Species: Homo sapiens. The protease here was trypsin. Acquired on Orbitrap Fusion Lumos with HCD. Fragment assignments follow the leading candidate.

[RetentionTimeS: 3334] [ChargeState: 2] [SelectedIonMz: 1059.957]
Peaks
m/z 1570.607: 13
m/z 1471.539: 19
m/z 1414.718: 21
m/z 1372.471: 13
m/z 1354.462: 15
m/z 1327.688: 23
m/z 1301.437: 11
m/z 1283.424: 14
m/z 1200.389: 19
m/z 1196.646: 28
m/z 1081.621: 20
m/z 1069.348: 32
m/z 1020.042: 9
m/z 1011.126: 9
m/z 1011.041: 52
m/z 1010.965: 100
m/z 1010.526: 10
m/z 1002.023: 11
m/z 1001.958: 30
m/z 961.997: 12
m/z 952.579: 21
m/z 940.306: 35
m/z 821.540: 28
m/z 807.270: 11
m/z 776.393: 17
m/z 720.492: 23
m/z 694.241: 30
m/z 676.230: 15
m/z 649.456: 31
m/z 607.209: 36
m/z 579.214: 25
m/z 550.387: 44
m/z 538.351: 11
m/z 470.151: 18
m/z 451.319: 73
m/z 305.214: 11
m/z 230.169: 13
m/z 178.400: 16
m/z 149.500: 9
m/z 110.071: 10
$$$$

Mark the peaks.
  451.319 y1
  550.387 y2
  649.456 y3
  720.492 y4
  821.540 y5
  952.579 y6
  1081.621 y7
  1196.646 y8
  1327.688 y9
  1414.718 y10
  776.393 y11^2+
  470.151 b4-H3PO4
  607.209 b5-H3PO4
  694.241 b6-H3PO4
  940.306 b8-H3PO4
  1069.348 b9-H3PO4
  1200.389 b10-H3PO4
  1301.437 b11-H3PO4
  1372.471 b12-H3PO4
  1471.539 b13-H3PO4
  1570.607 b14-H3PO4
  1010.965 parent-H3PO4^2+
  110.071 Imm-H
  305.214 tag ion

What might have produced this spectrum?
[Acetyl]-S[Phospho]DQDHSMDEMTAVVK[TMTpro]
Confidence in the match: confident